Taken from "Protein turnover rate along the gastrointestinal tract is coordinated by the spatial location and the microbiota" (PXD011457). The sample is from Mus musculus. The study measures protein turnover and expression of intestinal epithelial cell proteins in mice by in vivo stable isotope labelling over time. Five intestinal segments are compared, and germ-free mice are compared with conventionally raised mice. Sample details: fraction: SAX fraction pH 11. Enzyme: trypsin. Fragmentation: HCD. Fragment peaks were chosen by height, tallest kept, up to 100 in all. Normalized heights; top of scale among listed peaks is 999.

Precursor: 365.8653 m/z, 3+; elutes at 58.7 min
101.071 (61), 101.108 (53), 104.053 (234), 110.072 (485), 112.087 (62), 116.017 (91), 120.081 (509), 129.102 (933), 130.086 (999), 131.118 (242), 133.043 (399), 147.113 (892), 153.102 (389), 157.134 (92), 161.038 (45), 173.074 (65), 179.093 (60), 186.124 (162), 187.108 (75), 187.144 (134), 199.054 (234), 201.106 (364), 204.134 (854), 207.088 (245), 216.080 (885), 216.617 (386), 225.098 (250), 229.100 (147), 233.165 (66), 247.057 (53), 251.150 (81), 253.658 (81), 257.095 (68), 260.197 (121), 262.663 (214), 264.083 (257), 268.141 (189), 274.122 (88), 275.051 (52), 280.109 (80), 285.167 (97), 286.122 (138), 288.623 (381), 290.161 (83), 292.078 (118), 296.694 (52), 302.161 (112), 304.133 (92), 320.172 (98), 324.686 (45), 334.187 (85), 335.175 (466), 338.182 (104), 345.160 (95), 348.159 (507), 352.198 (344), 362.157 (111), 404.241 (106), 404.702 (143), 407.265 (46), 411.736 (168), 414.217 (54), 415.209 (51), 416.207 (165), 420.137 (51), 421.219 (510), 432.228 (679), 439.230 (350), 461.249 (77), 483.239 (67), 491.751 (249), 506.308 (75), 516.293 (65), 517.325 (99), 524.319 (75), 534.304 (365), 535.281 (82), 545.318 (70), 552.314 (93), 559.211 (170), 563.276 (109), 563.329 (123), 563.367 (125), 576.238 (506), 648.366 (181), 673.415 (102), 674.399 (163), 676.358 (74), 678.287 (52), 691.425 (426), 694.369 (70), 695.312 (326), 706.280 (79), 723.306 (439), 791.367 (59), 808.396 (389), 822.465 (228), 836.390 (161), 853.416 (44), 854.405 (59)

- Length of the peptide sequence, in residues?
  A total of 8 residues.

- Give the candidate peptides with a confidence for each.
  * IC[Carbamidomethyl]MQRFIK, 0.99

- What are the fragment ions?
  101.07 Imm-Q, 101.11 Imm-K, 104.05 Imm-M, 112.09 Imm-R-NH3, 120.08 Imm-F, 129.10 y1-H2O, 130.09 y1-NH3, 133.04 Imm-C(cam), 147.11 y1, 204.13 y3++, 260.20 y2, 274.12 b2, 407.27 y3, 411.74 y6++, 416.21 MQR internal, 420.14 C[Carbamidomethyl]MQ internal, 483.24 y7-NH3++, 491.75 y7++, 545.32 QRFI internal, 563.28 MQRF internal, 563.37 y4, 576.24 C[Carbamidomethyl]MQR internal, 674.40 y5-NH3, 691.43 y5, 808.40 a6, 822.47 y6, 836.39 b6

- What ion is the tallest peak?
  The signal at m/z 130.086 is annotated y1-NH3: the last residue (K), charge 1+ after loss of ammonia.

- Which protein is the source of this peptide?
  Small ribosomal subunit protein eS4 (Rps4x, P62702), residues 64 to 71.

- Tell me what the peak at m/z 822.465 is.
  The ion y6 accounts for m/z 822.465: the last 6 residues (MQRFIK), charge 1+.